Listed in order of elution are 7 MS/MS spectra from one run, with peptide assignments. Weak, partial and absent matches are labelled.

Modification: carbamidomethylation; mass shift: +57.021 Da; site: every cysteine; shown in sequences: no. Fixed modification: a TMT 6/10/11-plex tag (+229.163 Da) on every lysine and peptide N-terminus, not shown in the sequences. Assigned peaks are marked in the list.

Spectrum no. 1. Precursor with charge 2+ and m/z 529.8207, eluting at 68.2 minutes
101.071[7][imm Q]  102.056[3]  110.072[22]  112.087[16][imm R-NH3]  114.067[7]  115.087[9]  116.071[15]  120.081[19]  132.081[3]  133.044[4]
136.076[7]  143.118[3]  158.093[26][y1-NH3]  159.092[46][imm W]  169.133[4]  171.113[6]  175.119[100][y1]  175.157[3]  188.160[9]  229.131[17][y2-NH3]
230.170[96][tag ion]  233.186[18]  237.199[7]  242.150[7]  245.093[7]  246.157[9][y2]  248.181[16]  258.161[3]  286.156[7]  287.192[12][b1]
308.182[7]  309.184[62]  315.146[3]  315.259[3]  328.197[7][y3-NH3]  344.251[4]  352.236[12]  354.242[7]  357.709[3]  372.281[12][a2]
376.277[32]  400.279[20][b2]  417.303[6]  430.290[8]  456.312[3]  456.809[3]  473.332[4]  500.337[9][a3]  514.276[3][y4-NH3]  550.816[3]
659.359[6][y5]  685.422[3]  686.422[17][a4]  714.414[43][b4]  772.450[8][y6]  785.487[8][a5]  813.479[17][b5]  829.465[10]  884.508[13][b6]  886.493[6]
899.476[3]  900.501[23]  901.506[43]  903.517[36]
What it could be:
1. GLQWVAR, probability 0.50

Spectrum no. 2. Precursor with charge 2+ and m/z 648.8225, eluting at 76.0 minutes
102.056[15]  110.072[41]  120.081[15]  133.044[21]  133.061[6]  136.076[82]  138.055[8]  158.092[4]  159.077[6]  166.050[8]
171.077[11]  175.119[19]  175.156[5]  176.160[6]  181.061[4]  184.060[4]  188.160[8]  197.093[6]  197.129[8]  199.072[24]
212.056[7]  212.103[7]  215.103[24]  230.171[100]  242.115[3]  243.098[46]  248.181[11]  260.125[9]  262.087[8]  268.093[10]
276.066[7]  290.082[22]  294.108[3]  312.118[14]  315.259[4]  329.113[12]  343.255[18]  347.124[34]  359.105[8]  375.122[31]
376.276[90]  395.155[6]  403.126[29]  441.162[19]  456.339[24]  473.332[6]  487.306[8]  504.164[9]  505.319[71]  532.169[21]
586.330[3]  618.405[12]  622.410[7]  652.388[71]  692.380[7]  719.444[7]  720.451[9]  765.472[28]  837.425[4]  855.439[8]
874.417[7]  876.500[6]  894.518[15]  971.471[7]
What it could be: no peptide assigned

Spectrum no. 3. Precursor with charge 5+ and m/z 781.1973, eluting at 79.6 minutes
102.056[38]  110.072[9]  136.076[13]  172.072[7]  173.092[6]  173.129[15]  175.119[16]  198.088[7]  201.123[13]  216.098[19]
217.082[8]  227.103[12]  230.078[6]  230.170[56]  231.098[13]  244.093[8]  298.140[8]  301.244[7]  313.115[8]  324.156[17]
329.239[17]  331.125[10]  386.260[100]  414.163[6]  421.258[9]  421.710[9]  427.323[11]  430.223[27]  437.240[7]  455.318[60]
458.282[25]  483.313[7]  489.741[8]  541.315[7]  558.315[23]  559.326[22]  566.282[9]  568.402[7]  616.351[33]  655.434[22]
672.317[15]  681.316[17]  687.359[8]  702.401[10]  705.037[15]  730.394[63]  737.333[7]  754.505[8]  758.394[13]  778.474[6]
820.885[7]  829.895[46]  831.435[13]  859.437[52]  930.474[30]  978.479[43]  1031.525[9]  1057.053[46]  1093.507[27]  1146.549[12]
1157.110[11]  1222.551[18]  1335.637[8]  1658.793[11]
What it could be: none found

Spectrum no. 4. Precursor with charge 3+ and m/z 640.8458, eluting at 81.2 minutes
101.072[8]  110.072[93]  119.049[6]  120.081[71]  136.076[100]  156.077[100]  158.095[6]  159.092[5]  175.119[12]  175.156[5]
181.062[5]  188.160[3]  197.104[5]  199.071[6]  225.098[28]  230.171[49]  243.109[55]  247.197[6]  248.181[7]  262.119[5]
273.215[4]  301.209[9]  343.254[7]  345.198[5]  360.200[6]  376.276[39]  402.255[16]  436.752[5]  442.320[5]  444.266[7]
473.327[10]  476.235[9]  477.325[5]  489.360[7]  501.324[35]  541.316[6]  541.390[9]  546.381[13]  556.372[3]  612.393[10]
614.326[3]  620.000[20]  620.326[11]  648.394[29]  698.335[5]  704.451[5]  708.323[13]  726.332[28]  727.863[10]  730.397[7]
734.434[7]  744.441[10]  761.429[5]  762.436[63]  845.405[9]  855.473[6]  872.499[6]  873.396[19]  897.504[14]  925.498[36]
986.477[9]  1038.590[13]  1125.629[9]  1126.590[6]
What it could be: unassigned

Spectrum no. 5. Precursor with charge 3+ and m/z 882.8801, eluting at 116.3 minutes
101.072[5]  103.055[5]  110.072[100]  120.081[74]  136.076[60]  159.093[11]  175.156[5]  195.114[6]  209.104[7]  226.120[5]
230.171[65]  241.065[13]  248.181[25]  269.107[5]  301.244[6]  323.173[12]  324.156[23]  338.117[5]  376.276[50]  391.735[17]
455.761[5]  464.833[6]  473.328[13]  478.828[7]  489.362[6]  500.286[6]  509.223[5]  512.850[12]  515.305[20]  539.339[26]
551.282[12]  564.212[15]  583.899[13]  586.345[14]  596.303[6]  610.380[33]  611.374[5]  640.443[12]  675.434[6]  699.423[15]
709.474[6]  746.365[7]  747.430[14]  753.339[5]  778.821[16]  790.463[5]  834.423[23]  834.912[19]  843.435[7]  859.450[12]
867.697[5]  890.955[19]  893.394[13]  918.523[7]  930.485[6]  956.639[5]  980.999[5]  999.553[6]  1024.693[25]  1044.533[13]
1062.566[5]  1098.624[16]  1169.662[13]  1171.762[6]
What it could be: not identified

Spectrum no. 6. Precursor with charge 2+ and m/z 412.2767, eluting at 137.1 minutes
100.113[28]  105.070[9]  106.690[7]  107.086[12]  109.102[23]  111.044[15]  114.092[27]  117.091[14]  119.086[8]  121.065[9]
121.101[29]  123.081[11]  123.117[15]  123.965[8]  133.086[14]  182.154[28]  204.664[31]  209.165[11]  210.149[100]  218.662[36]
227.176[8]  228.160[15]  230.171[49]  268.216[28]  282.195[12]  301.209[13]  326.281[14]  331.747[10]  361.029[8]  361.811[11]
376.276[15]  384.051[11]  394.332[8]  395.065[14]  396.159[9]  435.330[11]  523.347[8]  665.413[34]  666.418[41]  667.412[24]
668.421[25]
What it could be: no confident match

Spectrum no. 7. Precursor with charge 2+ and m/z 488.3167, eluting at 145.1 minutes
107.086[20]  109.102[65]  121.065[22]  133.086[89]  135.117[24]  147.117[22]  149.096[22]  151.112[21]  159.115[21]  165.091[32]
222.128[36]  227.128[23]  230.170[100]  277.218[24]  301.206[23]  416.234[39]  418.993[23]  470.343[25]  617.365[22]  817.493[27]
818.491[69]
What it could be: no peptide assigned

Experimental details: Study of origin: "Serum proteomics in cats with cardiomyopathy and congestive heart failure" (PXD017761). Organism(s): Felis catus. The study looks for serum protein biomarkers of feline primary cardiomyopathy with congestive heart failure. Serum from cats with cardiomyopathy and congestive heart failure, cats with asymptomatic cardiomyopathy and healthy cats was compared by TMT-based quantitative proteomics. Each run is a TMT sixplex pool of five samples plus a pooled internal standard. Conditions of this sample: material: serum. Cleavage enzyme: trypsin. Acquisition instrument: Q Exactive.